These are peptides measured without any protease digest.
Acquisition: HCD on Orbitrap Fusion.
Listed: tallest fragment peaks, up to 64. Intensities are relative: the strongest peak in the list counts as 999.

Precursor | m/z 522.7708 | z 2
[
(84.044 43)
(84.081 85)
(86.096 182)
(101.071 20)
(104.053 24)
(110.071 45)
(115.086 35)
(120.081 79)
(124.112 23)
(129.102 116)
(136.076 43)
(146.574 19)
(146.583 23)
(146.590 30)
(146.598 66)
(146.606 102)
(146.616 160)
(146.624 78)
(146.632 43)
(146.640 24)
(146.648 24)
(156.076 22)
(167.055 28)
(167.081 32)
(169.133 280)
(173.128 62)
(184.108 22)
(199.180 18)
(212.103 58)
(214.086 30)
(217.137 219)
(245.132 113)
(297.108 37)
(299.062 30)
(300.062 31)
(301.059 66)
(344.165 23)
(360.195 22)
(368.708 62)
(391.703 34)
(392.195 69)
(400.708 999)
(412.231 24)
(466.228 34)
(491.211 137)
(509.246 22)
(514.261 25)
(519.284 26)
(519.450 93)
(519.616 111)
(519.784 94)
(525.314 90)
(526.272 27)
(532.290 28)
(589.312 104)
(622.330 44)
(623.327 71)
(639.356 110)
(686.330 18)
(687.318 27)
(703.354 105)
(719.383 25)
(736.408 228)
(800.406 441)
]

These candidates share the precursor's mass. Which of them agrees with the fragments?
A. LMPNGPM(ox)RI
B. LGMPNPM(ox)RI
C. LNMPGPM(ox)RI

A, that is, LMPNGPM(ox)RI. The matched b and y ions number 7 for A, 2 for B and 3 for C.

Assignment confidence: very high, 99%
Ion assignments: 86.10 imm L/I, 104.05 imm M, 184.11 internal PN-CO, 212.10 internal PN, 217.14 a2, 245.13 b2, 368.71 y7-CH4SO²⁺, 392.20 y7-NH3²⁺, 400.71 y7²⁺, 466.23 y8²⁺, 514.26 prec-NH3²⁺, 525.31 y5-CH4SO, 532.29 y4, 589.31 y5, 639.36 y6-CH4SO, 686.33 y6-NH3, 703.35 y6, 736.41 y7-CH4SO, 800.41 y7